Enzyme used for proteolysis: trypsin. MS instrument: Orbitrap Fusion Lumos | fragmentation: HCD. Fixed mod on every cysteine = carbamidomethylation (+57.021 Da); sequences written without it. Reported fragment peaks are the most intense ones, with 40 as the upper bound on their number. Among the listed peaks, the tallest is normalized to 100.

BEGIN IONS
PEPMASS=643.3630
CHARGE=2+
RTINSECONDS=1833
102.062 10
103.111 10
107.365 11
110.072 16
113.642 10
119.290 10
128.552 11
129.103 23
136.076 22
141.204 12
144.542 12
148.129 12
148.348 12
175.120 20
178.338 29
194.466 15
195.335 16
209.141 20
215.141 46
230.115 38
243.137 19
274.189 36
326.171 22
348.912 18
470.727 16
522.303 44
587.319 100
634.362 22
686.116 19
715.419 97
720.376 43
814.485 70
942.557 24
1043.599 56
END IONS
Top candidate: EITQVKPSEVR [0.99]
Modifications: none; Formula: C55H96N16O19; Monoisotopic mass: 1284.7038 Da; Explained intensity: 63%; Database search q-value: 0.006; Order not fixed by the main ion series: E1-I2, P7-E9
Assigned peaks: 587.319 -> y5; 715.419 -> y6; 814.485 -> y7; 1043.599 -> y9; 215.141 -> a2; 522.303 -> y9++; 230.115 -> int(TQ); 274.189 -> y2; 942.557 -> y8; 634.362 -> p-H2O++; 326.171 -> b3-H2O; 175.120 -> y1; 243.137 -> b2